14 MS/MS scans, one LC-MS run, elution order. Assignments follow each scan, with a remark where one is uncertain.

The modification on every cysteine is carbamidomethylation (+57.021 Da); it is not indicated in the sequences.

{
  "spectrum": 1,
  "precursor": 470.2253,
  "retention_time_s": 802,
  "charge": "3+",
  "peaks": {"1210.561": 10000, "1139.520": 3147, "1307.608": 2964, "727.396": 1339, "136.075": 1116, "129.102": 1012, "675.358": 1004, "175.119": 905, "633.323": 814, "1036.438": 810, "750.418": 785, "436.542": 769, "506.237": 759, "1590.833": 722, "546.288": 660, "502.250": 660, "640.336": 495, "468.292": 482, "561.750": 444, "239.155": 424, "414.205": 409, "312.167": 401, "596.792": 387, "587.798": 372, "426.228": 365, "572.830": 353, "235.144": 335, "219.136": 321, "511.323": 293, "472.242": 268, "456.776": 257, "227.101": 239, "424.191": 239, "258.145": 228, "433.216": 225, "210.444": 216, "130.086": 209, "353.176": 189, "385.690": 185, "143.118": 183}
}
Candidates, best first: {"TPAQCLDRYER": "near certain, 99%"}
Source protein: Uncharacterized protein (CHLRE_03g197350v5, A0A2K3DYR4)
Fragment ions: 1210.561 y9 | 1139.520 y8 | 1307.608 y10 | 136.075 imm(Y) | 175.119 y1 | 436.542 y10+++ | 506.237 y7++ | 561.750 y8-NH3++ | 312.167 y4++ | 426.228 y6++

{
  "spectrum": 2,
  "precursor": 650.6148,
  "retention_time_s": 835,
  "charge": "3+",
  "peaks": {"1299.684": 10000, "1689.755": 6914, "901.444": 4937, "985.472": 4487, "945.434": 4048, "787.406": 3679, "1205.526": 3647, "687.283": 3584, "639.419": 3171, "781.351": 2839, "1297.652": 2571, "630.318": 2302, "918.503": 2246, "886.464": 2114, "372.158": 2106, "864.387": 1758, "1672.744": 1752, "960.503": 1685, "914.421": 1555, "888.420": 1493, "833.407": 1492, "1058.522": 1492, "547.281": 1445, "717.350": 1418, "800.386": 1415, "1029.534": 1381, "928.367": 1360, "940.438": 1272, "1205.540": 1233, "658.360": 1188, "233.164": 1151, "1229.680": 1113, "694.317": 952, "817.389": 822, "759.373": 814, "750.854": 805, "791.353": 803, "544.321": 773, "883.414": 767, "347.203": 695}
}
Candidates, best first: {"NSDLDAEGYAQVHNECK": "toss-up, 60%", "something else": "toss-up, 40%"}
Fragment ions: 687.283 y5 | 914.421 y7 | 1205.540 y10 | 694.317 y12-H2O++

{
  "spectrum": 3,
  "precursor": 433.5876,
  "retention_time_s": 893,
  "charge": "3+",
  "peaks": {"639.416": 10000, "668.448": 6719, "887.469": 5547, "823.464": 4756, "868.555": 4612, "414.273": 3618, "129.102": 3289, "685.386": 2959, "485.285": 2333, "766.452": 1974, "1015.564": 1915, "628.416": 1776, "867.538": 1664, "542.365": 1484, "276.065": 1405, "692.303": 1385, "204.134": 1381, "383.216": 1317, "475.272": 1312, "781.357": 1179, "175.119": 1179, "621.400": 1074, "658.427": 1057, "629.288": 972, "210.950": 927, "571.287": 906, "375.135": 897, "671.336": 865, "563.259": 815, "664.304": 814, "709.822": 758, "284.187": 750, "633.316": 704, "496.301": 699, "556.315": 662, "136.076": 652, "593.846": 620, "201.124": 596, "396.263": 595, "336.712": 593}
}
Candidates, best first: {"IGLKGPM[+15.9949]ATPIGK": "very likely, 90%"}
Source protein: Isopropylmalate dehydrogenase-like domain-containing protein (CHLRE_02g143250v5, A0A2K3E3Z0)
Fragment ions: 887.469 y9 | 823.464 y9-CH4SO | 414.273 y4 | 129.102 y1-H2O | 1015.564 y10 | 204.134 y2 | 556.315 y11-NH3++ | 396.263 y4-H2O

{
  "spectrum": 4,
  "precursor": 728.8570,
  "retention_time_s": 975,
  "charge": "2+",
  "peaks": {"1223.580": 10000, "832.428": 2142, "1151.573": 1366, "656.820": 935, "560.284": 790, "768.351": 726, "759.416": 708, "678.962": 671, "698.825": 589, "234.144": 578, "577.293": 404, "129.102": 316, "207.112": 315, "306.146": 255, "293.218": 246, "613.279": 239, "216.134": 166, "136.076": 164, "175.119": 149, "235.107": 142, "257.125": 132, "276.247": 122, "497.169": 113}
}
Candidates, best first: {"AYALRQEFEDSK": "very likely, 90%"}
Source protein: NADH dehydrogenase [ubiquinone] 1 beta subcomplex subunit 9 (CHLRE_11g467668v5, Q6UKY8)
Fragment ions: 1223.580 b10 | 832.428 b7 | 1151.573 y9 | 234.144 y2 | 129.102 y1-H2O | 207.112 a2 | 306.146 b3 | 216.134 y2-H2O | 136.076 imm(Y) | 235.107 b2

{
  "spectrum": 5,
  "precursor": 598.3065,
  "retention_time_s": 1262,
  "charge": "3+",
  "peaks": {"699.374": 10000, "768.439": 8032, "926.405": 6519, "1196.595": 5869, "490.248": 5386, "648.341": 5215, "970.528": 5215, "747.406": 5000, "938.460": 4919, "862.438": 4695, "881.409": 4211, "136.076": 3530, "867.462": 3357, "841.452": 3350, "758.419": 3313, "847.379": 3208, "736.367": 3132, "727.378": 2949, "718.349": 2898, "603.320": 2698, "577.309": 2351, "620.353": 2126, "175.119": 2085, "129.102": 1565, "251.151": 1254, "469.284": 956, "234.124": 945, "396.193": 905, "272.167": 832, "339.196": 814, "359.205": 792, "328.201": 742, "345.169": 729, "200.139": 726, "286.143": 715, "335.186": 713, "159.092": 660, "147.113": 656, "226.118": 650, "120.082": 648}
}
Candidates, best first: {"TPNRVTVVGYTDMPSR": "very likely, 90%"}
Source protein: NAD(P) transhydrogenase, mitochondrial (CHLRE_01g054500v5, A8JCP5)
Fragment ions: 768.439 b7 | 926.405 y8 | 490.248 y4 | 136.076 imm(Y) | 175.119 y1 | 359.205 y3 | 335.186 b6++

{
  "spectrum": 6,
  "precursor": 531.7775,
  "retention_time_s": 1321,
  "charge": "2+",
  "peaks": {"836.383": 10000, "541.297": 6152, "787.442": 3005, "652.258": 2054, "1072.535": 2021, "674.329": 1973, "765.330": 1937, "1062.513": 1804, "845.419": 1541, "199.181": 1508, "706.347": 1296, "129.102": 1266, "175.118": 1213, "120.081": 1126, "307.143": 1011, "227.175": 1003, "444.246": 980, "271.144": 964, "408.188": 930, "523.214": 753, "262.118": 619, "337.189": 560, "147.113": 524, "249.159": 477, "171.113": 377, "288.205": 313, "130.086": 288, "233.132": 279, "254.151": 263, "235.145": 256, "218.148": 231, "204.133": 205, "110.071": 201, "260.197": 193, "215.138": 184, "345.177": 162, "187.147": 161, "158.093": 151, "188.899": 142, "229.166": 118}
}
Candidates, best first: {"LLALEDTCK": "near certain, 99%"}
Source protein: Inositol polyphosphate multikinase (CHLRE_12g555450v5, A8IYR0)
Fragment ions: 836.383 y7 | 652.258 y5 | 765.330 y6 | 199.181 a2 | 129.102 y1-H2O | 307.143 y2 | 227.175 b2 | 408.188 y3 | 523.214 y4 | 147.113 y1 | 130.086 y1-NH3

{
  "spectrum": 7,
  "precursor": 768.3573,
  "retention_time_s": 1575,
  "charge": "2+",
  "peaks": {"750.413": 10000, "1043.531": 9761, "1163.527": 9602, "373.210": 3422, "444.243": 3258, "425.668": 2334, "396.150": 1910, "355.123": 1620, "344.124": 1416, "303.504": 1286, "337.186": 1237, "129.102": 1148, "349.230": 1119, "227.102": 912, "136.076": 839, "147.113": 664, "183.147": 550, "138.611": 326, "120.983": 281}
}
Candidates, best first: {"[-17.0265]-QADGYQM[+15.9949]SLVAPEK": "very likely, 90%"}
Source protein: Dynamin-related GTPase (CHLRE_02g079550v5, A0A2K3E0G2)
Fragment ions: 373.210 y3 | 444.243 y4 | 355.123 b4 | 129.102 y1-H2O | 136.076 imm(Y) | 147.113 y1

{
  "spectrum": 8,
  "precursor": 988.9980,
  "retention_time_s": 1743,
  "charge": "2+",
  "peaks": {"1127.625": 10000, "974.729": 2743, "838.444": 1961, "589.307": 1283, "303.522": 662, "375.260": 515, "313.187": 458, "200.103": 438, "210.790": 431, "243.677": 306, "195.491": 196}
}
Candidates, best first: {"AQLAM[+15.9949]M[+15.9949]TAPVVKDEWVR": "very likely, 90%"}
Source protein: GPR1/FUN34/yaaH family protein (CHLRE_17g702950v5, A0A2K3CP19)
Fragment ions: 1127.625 y9 | 589.307 y4 | 313.187 b3 | 200.103 b2

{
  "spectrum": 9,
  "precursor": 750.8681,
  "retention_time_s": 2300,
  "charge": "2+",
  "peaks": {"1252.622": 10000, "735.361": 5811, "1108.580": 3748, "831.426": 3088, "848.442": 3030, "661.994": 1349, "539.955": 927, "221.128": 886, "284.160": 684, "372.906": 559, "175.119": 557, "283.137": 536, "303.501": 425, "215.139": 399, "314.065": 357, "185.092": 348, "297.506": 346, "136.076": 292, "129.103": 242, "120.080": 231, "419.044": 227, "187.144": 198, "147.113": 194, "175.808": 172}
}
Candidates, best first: {"TFSGPYIGSTLSDR": "very likely, 90%"}
Source protein: SET domain-containing protein (CHLRE_08g368700v5, A0A2K3DH51)
Fragment ions: 1252.622 y12 | 735.361 y7 | 1108.580 y10 | 831.426 y8-NH3 | 848.442 y8 | 221.128 a2 | 175.119 y1 | 215.139 int TL | 136.076 imm(Y) | 120.080 imm(F) | 187.144 int TL-CO

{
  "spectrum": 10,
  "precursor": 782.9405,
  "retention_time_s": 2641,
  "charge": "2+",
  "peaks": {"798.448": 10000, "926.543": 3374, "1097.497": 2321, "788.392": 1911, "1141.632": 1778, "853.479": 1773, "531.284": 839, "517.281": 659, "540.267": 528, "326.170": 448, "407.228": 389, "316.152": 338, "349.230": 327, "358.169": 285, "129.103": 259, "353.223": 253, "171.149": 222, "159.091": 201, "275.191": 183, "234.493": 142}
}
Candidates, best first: {"[-17.0265]-QLTVDVKPGLPTGTR": "very likely, 90%"}
Fragment ions: 798.448 y8 | 926.543 y9 | 531.284 y5 | 540.267 b5 | 326.170 b3 | 407.228 b4-H2O | 316.152 int TVD

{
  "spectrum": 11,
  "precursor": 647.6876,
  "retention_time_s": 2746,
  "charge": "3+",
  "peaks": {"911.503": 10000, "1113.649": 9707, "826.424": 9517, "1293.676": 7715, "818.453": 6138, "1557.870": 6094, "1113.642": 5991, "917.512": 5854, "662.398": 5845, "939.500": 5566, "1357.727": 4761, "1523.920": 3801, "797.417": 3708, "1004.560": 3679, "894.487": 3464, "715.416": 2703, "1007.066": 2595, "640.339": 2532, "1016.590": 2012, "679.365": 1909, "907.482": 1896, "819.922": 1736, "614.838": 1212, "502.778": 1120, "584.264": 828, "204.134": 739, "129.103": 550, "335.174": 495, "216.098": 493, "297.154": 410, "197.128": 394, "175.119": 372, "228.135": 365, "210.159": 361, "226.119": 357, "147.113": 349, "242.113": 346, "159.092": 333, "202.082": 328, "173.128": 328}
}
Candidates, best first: {"VGLNSIEDPVVKQNLMGK": "near certain, 99%"}
Source protein: Photosystem II protein PSBR, chloroplastic (PSBR, A0A2K3DMP5)
Fragment ions: 818.453 y7 | 1113.642 y10 | 917.512 y8 | 1357.727 y12 | 1016.590 y9 | 679.365 y12++ | 614.838 y11++ | 204.134 y2 | 129.103 a2 | 335.174 y3 | 147.113 y1

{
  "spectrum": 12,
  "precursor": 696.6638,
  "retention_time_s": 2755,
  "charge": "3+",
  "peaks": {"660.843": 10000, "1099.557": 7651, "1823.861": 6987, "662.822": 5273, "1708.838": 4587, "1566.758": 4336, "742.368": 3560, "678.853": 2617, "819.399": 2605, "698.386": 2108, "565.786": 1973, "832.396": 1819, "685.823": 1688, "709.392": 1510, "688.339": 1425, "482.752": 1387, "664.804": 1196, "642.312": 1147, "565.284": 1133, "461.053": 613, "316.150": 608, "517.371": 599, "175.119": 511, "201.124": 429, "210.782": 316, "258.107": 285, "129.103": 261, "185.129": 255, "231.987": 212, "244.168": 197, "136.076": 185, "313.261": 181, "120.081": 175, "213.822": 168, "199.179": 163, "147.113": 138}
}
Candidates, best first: {"SLDAAM[+15.9949]LSGFDNYDQIRR": "very likely, 90%"}
Source protein: PDZ domain-containing protein (CHLRE_01g031100v5, A0A2K3E6S5)
Fragment ions: 1823.861 y16-CH4SO | 1708.838 y15-CH4SO | 1566.758 y13-CH4SO | 742.368 y12++ | 685.823 y11++ | 482.752 y7++ | 642.312 y10++ | 316.150 b3 | 175.119 y1 | 201.124 b2 | 136.076 imm(Y) | 120.081 imm(F)

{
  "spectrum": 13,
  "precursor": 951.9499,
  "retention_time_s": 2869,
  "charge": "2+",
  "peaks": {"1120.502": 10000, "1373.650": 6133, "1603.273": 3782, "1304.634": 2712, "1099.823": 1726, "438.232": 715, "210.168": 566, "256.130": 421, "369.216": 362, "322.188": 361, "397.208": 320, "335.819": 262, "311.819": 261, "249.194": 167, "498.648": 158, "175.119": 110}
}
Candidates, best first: {"FGPLDGPVPNEQNTDFR": "very likely, 90%"}
Fragment ions: 1120.502 y9 | 1373.650 y12 | 322.188 y2 | 175.119 y1

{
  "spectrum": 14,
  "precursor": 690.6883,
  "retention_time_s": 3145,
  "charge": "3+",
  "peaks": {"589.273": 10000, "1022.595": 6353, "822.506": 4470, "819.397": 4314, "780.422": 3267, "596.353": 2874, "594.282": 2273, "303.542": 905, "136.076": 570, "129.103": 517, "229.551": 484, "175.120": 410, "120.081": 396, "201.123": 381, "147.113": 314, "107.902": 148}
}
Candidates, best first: {"[-17.0265]-QGLQKIELEATSTVPGQCK": "toss-up, 60%", "something else": "toss-up, 40%"}
Fragment ions: 589.273 y5 | 780.422 b7 | 129.103 y1-H2O | 147.113 y1

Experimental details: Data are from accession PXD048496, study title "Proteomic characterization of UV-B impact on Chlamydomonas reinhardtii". The sample was prepared from Chlamydomonas reinhardtii. Peptides were generated by digestion with trypsin. Which instrument? Q Exactive HF.